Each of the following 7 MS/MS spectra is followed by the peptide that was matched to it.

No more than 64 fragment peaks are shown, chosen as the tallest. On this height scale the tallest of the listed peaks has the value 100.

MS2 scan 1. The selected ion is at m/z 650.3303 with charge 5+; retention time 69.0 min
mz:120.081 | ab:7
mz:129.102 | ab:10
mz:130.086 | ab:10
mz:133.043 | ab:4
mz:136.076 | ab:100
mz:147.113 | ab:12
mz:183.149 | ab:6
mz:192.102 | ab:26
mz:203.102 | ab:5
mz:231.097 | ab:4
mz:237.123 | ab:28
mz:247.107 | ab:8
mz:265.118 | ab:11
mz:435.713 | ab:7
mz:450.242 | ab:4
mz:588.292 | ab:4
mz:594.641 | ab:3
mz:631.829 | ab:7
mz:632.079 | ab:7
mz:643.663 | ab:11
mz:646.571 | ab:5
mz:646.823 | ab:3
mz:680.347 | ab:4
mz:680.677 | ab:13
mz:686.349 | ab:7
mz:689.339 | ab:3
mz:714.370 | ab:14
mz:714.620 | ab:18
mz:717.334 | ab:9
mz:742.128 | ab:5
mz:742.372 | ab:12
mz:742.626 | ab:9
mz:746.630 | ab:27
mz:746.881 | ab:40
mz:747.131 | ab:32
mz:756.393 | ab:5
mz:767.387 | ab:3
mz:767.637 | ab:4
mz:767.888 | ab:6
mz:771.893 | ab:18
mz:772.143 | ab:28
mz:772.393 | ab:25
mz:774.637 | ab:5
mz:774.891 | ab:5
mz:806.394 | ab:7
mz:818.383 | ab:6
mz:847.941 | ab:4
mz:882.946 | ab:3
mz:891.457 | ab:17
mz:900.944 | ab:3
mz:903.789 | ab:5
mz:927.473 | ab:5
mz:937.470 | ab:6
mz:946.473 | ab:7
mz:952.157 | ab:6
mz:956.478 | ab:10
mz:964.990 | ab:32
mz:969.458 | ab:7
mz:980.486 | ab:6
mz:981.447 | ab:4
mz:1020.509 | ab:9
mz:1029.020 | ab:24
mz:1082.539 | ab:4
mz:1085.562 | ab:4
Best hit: YTEGLRTC(cam)PLQFSQQRSILYC(cam)NRSAAK - probable, 90%
Theoretical neutral mass: 3246.6026 Da; Mass error: +3.8 ppm; Neutral mass: 3246.615 Da
Explained peaks: 120.081 immonium F; 129.102 y1-H2O+; 130.086 y1-NH3+; 133.043 immonium C(cam); 136.076 immonium Y; 147.113 y1+; 203.102 internal-TE-CO; 231.097 internal-TE; 237.123 a2+; 247.107 b2-H2O+; 265.118 b2+; 594.641 y15+++; 643.663 y16+++; 686.349 y17+++; 756.393 y19+++; 806.394 y7+; 847.941 y14++; 882.946 y15-NH3++; 891.457 y15++; 952.157 y24+++; 956.478 y16-NH3++; 964.990 y16++; 969.458 y8+; 981.447 b8+; 1020.509 y17-NH3++; 1029.020 y17++; 1082.539 y9+; 1085.562 y18++

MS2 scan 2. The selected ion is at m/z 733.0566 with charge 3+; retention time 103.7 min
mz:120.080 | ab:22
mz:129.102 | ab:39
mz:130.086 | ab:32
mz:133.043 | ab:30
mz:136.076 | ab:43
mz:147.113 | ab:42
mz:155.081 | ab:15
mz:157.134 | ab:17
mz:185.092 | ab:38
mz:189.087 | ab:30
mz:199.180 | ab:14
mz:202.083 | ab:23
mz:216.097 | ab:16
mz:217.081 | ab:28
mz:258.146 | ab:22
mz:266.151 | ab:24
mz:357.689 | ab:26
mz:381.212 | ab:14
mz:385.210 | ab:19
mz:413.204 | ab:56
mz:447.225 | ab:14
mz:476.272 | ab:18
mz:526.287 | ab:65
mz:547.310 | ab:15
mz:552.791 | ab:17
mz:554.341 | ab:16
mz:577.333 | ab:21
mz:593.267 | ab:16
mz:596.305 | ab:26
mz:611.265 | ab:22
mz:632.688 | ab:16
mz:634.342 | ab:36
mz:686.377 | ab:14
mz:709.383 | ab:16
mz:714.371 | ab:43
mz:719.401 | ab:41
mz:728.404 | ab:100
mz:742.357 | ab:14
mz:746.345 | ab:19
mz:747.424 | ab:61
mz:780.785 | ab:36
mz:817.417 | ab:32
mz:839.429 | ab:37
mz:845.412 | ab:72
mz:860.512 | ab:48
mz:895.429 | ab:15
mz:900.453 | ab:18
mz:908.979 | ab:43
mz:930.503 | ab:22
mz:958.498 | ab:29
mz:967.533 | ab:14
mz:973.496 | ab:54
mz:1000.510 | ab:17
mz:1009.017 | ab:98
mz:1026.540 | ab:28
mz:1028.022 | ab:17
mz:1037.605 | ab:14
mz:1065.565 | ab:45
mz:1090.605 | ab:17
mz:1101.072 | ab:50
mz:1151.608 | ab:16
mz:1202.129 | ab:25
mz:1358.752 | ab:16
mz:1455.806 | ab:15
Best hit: SEPSVEIPPTATQLLSASIEK - probable, 90%
Theoretical neutral mass: 2196.1525 Da; Mass error: -2.1 ppm; Protein match: Eukaryotic translation initiation factor 4 gamma 3 isoform X1 (LOC113495640, A0A7E5VPR5); Protein positions: 672-692; Neutral mass: 2196.148 Da
Explained peaks: 129.102 y1-H2O+; 130.086 y1-NH3+; 147.113 y1+; 189.087 a2+; 217.081 b2+; 258.146 y2-H2O+; 413.204 internal-EPSV; 476.272 y4+; 526.287 internal-PSVEI; 547.310 y5+; 596.305 internal-PPTATQ; 611.265 b6-H2O+; 634.342 y6+; 714.371 a7+; 719.401 y14-H2O++; 728.404 y14++; 742.357 b7+; 747.424 y7+; 860.512 y8+; 1358.752 y13+; 1455.806 y14+

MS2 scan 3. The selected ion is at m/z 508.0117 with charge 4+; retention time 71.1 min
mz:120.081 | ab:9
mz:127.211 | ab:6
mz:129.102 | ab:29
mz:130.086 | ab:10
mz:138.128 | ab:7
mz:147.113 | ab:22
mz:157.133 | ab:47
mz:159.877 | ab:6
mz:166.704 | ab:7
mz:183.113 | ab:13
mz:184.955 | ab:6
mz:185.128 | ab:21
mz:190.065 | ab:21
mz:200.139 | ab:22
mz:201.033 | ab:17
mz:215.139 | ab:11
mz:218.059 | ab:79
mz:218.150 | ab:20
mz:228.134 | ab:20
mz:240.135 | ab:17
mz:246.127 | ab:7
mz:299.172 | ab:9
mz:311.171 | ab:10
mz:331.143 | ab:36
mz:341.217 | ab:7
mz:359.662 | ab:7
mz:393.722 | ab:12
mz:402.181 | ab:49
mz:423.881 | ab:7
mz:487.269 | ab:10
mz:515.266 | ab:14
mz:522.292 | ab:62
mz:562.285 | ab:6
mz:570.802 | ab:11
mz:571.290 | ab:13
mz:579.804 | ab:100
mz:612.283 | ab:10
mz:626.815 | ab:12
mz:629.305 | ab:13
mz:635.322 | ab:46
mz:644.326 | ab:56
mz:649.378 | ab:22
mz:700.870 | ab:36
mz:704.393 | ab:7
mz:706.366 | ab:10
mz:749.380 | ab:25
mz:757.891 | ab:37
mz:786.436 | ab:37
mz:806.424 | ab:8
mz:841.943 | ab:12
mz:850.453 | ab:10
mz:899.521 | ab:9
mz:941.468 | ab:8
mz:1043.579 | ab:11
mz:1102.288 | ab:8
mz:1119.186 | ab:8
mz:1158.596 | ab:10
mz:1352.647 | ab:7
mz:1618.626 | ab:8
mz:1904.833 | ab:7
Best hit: GC(cam)IAINLEDGSLHRFQAK - confident, 99%
Theoretical neutral mass: 2028.0211 Da; Mass error: -1.7 ppm; Neutral mass: 2028.018 Da
Explained peaks: 120.081 immonium F; 129.102 y1-H2O+; 130.086 y1-NH3+; 147.113 y1+; 157.133 internal-IA-CO; 185.128 internal-IA; 190.065 a2+; 200.139 y2-H2O+; 218.059 b2+; 218.150 y2+; 228.134 internal-IN; 299.172 internal-AIN; 331.143 b3+; 341.217 internal-INL; 393.722 y6++; 402.181 b4+; 487.269 a5+; 515.266 b5+; 522.292 y9++; 570.802 y10-H2O++; 571.290 y10-NH3++; 579.804 y10++; 612.283 b6-NH3+; 629.305 b6+; 635.322 y11-H2O++; 644.326 y11++; 649.378 y5+; 700.870 y12++; 749.380 y13-NH3++; 757.891 y13++; 786.436 y6+; 899.521 y7+; 1043.579 y9+; 1158.596 y10+

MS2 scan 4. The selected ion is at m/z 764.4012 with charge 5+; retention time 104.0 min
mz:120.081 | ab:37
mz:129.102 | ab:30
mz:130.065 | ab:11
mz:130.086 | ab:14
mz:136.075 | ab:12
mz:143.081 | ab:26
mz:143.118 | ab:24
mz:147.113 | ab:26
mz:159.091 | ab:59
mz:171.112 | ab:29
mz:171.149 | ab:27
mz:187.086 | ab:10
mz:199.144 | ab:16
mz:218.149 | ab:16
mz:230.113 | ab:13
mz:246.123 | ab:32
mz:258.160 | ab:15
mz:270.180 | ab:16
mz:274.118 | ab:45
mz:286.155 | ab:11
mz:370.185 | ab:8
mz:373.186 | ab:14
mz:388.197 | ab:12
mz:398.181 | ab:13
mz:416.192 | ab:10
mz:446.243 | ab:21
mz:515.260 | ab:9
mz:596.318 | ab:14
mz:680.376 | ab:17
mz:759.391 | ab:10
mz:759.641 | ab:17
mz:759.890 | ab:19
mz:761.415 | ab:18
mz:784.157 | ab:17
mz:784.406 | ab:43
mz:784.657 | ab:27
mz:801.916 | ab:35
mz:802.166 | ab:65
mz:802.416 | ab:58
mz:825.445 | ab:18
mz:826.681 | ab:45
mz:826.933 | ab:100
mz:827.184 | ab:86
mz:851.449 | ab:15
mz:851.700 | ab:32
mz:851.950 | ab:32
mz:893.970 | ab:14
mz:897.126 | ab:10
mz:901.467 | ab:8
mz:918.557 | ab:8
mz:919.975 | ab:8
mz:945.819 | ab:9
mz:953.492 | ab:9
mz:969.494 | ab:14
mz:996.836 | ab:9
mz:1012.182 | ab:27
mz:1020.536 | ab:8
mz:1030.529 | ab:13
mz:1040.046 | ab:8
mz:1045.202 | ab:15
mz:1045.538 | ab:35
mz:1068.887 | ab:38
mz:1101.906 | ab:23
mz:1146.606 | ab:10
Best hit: AASWVVAVQAYRPDGIFAEHQYLVPRYNVAPMAK - probable, 90%
Theoretical neutral mass: 3816.9563 Da; Mass error: +3.5 ppm; Protein match: Hemolin (LOC113507179, A0A7E5WY89); Protein positions: 2879-2912; Neutral mass: 3816.970 Da
Explained peaks: 120.081 immonium F; 129.102 y1-H2O+; 130.086 y1-NH3+; 136.075 immonium Y; 143.081 b2+; 147.113 y1+; 159.091 immonium W; 218.149 y2+; 230.113 b3+; 270.180 internal-VVA; 373.186 internal-SWV; 388.197 a4+; 398.181 b4-H2O+; 416.192 b4+; 446.243 y4+; 515.260 b5+; 596.318 y15+++; 761.415 y13++; 825.445 y14++; 893.970 y15++; 945.819 y24+++; 969.494 y25+++; 1012.182 y26+++; 1045.202 y27+++; 1045.538 y27+++ M+1; 1068.887 y28+++; 1101.906 y29+++

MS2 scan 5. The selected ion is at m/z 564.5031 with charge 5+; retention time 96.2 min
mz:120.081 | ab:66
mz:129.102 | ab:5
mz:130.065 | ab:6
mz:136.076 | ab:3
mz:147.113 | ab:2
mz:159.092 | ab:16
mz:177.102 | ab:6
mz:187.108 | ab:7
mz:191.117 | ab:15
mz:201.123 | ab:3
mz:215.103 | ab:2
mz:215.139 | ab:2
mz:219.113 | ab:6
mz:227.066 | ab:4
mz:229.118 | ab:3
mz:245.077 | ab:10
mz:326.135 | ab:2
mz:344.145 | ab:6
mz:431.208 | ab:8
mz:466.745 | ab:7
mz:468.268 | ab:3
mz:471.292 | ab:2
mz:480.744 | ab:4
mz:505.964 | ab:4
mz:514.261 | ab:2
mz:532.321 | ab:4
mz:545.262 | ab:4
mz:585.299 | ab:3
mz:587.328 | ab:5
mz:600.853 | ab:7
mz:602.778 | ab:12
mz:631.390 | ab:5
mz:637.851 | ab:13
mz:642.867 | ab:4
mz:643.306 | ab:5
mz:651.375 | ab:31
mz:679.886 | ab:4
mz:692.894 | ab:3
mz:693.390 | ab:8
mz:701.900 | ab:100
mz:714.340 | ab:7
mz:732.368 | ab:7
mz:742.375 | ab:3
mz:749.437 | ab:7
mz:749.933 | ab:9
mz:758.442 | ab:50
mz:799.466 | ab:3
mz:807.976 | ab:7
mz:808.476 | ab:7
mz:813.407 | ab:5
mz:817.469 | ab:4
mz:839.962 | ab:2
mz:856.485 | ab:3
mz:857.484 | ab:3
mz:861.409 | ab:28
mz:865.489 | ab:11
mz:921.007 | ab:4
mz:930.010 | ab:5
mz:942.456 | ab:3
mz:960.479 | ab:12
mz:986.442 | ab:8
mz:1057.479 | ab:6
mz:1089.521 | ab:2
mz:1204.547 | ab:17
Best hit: FAERLDEVEDVLTTNRIWVQRTK - confident, 99%
Theoretical neutral mass: 2817.4773 Da; Mass error: +0.6 ppm; Protein match: Complex I-49kD (LOC113502730, A0A7E5WJ80); Protein positions: 254-276; Neutral mass: 2817.479 Da
Explained peaks: 120.081 immonium F; 129.102 y1-H2O+; 147.113 y1+; 159.092 immonium W; 187.108 internal-DV-CO; 191.117 a2+; 201.123 internal-LD-CO; 215.103 internal-DV; 215.139 internal-LT; 219.113 b2+; 227.066 internal-DE-H2O; 229.118 internal-LD; 245.077 internal-DE; 326.135 internal-DEV-H2O; 344.145 internal-DEV; 431.208 b7++; 468.268 y11+++; 480.744 b8++; 505.964 y12+++; 514.261 internal-ERLD; 532.321 y4+; 545.262 b9++; 600.853 y9++; 602.778 b10++; 631.390 y5+; 642.867 y10-NH3++; 643.306 b11-H2O++; 651.375 y10++; 692.894 y11-H2O++; 693.390 y11-NH3++; 701.900 y11++; 732.368 b6+; 749.437 y12-H2O++; 749.933 y12-NH3++; 758.442 y12++; 807.976 y13++; 808.476 y13++ M+1; 817.469 y6+; 856.485 y14-H2O++; 861.409 b7+; 865.489 y14++; 921.007 y15-H2O++; 930.010 y15++; 960.479 b8+; 1089.521 b9+; 1204.547 b10+

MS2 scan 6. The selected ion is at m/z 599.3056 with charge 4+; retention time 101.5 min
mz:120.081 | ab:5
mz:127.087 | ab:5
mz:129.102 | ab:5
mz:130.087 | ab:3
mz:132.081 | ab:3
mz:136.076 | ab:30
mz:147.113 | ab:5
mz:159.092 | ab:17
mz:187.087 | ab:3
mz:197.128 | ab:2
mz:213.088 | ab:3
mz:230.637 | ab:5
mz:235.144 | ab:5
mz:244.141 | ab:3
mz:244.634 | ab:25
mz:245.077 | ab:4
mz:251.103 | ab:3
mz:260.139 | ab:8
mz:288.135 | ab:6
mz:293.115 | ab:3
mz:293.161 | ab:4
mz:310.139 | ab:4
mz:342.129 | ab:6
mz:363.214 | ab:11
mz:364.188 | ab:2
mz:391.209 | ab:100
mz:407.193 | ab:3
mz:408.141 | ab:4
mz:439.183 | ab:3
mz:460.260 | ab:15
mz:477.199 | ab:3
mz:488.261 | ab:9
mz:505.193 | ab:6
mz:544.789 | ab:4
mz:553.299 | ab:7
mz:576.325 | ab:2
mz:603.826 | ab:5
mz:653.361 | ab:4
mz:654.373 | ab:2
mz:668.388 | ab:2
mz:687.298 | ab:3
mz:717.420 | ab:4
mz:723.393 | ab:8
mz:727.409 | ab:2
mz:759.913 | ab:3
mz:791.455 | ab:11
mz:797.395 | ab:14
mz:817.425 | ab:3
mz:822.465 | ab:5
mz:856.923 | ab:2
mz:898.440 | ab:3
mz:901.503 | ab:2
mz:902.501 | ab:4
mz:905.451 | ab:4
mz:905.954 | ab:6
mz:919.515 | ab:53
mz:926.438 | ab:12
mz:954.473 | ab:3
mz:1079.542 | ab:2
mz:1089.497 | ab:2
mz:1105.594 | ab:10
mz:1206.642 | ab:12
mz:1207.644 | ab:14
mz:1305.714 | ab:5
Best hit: RSFPPPDEYVTWPVFRWSK - confident, 99%
Theoretical neutral mass: 2393.1957 Da; Mass error: -1.0 ppm; Protein match: Eukaryotic translation initiation factor 3 subunit B (LOC113494682, A0A7E5VL21); Protein positions: 292-310; Neutral mass: 2393.193 Da
Explained peaks: 120.081 immonium F; 129.102 y1-H2O+; 130.087 y1-NH3+; 136.076 immonium Y; 147.113 y1+; 159.092 immonium W; 197.128 internal-PV; 213.088 internal-PD; 244.141 b2+; 244.634 b4++; 245.077 internal-DE; 260.139 internal-TW-CO; 288.135 internal-TW; 293.115 internal-EY; 293.161 b5++; 310.139 internal-PPD; 342.129 internal-PDE; 363.214 a3+; 364.188 internal-YVT; 391.209 b3+; 407.193 internal-PPPD; 408.141 internal-DEY; 439.183 internal-PPDE; 460.260 y7++; 488.261 b4+; 505.193 internal-PDEY; 544.789 y8-NH3++; 553.299 y8++; 576.325 y4+; 603.826 y9++; 653.361 y10++; 723.393 y5+; 797.395 b7+; 822.465 y6+; 856.923 y13++; 898.440 a8+; 901.503 y7-H2O+; 905.451 y14++; 905.954 y14++ M+1; 919.515 y7+; 926.438 b8+; 1089.497 b9+; 1105.594 y8+; 1206.642 y9+; 1207.644 y9+ M+1; 1305.714 y10+

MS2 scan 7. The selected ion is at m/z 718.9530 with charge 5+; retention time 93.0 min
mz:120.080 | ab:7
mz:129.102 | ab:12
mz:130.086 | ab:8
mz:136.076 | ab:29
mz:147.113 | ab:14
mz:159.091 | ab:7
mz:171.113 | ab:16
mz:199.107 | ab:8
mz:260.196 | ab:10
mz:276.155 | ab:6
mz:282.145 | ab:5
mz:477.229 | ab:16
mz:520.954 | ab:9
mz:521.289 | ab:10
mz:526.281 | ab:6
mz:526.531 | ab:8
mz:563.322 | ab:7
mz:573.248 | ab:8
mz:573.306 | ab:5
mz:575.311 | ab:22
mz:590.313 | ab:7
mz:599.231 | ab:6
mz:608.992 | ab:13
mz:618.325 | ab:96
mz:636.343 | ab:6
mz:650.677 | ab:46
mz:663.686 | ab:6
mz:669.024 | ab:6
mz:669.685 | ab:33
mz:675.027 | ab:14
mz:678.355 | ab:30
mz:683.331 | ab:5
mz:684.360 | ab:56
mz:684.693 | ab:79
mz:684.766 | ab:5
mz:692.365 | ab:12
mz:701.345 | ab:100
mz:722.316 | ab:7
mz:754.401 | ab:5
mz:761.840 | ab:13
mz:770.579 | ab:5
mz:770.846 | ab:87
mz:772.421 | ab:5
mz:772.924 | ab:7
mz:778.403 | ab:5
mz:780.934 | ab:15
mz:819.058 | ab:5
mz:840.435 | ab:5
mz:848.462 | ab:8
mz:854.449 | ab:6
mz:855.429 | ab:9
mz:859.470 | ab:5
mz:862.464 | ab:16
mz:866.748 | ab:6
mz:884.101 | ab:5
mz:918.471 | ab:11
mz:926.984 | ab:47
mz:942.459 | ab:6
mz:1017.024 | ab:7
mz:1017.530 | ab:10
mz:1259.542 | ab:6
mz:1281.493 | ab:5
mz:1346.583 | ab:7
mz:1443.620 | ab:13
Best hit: LRWSRARVSFPFGYEPTPPSSDDSYETAMLK - probable, 90%
Theoretical neutral mass: 3589.7300 Da; Mass error: -0.4 ppm; Protein match: Cleavage and polyadenylation specificity factor subunit 1 (LOC113499249, A0A7E5W4M1); Protein positions: 917-947; Neutral mass: 3589.729 Da
Explained peaks: 120.080 immonium F; 129.102 y1-H2O+; 130.086 y1-NH3+; 136.076 immonium Y; 147.113 y1+; 159.091 immonium W; 171.113 internal-PT-CO; 199.107 internal-PT; 260.196 y2+; 282.145 internal-PPS; 520.954 b13+++; 521.289 b13+++ M+1; 526.281 b4-NH3+; 563.322 y5+; 575.311 b14+++; 599.231 internal-PPSSDD; 618.325 b15+++; 650.677 b16+++; 684.360 b17+++; 684.693 b17+++ M+1; 692.365 y6+; 722.316 y13++; 761.840 y14-H2O++; 770.846 y14++; 772.421 b13-NH3++; 772.924 b13-NH3++ M+1; 780.934 b13++; 855.429 y7+; 862.464 b14++; 918.471 b15-NH3++; 926.984 b15++; 942.459 y8+; 1017.024 b17-H2O++; 1017.530 b17-NH3++; 1259.542 y11+; 1346.583 y12+; 1443.620 y13+

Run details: The specimen is from Trichoplusia ni. Recorded for this sample: strain: High Five cells; material: purified recombinant human UBR4/KCMF1/CALM1 complex with copurified insect proteins; extract: HisTrap affinity and size-exclusion purification. Protein digestion was performed with trypsin. Mass spectrometer: Orbitrap Exploris 480. Fragmentation method: HCD.